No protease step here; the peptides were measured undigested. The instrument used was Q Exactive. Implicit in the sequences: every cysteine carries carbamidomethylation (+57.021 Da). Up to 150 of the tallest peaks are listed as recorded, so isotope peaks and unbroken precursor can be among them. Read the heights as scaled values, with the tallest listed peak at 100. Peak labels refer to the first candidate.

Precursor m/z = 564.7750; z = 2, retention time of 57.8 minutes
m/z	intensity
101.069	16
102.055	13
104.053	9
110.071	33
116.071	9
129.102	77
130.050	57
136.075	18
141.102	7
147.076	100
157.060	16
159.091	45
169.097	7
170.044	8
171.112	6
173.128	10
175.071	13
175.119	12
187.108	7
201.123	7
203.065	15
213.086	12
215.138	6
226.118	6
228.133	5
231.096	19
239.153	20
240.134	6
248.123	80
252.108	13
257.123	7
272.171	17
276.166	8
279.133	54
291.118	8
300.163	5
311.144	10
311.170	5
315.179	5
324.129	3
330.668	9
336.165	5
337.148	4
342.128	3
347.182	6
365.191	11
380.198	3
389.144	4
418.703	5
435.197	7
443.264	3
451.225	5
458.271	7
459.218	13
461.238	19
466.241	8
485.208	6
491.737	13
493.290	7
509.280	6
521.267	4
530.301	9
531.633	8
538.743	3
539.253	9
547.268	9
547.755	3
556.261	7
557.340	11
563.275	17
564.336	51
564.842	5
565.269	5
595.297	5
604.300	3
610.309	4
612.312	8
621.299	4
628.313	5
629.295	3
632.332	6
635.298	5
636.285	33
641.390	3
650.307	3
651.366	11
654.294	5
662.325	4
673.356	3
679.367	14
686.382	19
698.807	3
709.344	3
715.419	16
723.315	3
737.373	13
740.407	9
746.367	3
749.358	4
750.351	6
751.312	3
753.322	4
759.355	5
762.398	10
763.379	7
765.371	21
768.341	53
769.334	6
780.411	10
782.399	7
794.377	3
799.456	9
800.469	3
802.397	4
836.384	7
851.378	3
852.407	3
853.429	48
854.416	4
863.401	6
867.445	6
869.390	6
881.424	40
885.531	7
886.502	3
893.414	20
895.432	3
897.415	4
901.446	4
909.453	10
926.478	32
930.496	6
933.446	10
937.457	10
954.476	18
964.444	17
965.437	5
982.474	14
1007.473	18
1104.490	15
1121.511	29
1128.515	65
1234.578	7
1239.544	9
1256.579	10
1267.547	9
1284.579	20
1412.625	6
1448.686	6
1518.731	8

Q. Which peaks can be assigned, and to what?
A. 147.08 [y1 +Q]; 248.12 [y2 +T]; 612.31 [y5 +HNI]; 740.41 [y6 +K]; 926.48 [y7 +W]; 203.07 [b2 +SD]; 389.14 [b3 +W]; 654.29 [b5 +KH]; 768.34 [b6 +N]; 881.42 [b7 +I]; 982.47 [b8 +T]; 491.74 [b8^2+]; 130.05 [y1-NH3]; 231.10 [y2-NH3]; 909.45 [y7-NH3]; 636.29 [b5-H2O]; 751.31 [b6-NH3]; 863.40 [b7-H2O]; 175.07 [a2]; 853.43 [a7]; 954.48 [a8]; 556.26 [prec-NH3^2+]; 365.19 [internal HNI]; 466.24 [internal HNIT]; 493.29 [internal KHNI]; 101.07 [immonium Q]; 110.07 [immonium H]; 159.09 [immonium W]

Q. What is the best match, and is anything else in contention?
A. SDWKHNITQ 99%